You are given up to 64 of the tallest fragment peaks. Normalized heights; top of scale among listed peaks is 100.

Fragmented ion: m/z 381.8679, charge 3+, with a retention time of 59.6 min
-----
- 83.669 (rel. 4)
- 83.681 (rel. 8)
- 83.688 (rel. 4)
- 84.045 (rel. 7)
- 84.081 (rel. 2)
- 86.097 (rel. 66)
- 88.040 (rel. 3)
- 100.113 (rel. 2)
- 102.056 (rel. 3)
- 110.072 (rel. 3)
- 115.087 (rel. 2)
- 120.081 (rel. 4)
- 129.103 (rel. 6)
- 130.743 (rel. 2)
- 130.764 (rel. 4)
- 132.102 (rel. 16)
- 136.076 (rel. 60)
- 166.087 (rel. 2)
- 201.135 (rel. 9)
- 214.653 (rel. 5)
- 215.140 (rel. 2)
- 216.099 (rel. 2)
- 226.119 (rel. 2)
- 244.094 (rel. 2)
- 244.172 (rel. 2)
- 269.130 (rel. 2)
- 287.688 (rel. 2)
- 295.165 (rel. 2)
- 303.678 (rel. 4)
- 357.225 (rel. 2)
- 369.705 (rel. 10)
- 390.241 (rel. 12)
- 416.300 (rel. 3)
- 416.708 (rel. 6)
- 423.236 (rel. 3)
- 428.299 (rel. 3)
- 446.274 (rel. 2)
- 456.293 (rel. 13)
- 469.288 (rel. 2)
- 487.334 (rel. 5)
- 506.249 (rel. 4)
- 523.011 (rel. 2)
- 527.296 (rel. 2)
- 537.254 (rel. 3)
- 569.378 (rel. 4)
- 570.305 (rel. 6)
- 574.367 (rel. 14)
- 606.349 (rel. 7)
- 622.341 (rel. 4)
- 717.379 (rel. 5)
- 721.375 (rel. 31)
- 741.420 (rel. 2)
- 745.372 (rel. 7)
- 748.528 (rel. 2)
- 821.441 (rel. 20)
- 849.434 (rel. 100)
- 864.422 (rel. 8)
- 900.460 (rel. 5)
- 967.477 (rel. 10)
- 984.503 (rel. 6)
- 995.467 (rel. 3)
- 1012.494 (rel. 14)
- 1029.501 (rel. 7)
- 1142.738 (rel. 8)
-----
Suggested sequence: NEHRIAQYL
How sure: almost certain, 99%
Modifications: none
Chemical formula: C50H78N16O15
Monoisotopic mass: 1142.5833 Da
Precursor error: -1.2 ppm
Bonds covered: 5 of 8
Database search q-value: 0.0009
Neutral mass: 1142.582 Da
Order taken from the database: N1-E2, H3-R4, I5-A6
Annotated peaks:
- 84.05: imm(E-H2O)
- 86.10: imm(L/I)
- 102.06: imm(E)
- 110.07: imm(H)
- 132.10: y1
- 136.08: imm(Y)
- 216.10: a2
- 244.09: b2
- 269.13: b4^2
- 295.17: y2
- 416.71: b7-NH3^2
- 469.29: internal-RIAQ
- 537.25: b4
- 721.38: b6
- 821.44: a7
- 849.43: b7
- 984.50: a8
- 995.47: b8-NH3
- 1012.49: b8

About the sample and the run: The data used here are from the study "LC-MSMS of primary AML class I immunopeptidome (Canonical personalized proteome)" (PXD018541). This one is from Homo sapiens. The study sought tumor-specific antigens for an anti-leukemia vaccine by deep profiling of MHC class I-presented peptides from primary acute myeloid leukemia samples of 19 patients. Immunopeptidomes were searched against personalized canonical proteomes derived from each patient's RNA sequencing. One patient sample was expanded as a xenograft tumor in immunodeficient mice. Sample conditions: material: xenograft tumor from NSG mouse; clinical group: acute myeloid leukemia; extract: MHC class I peptides. Digestion enzyme: none used. Source instrument: Q Exactive HF.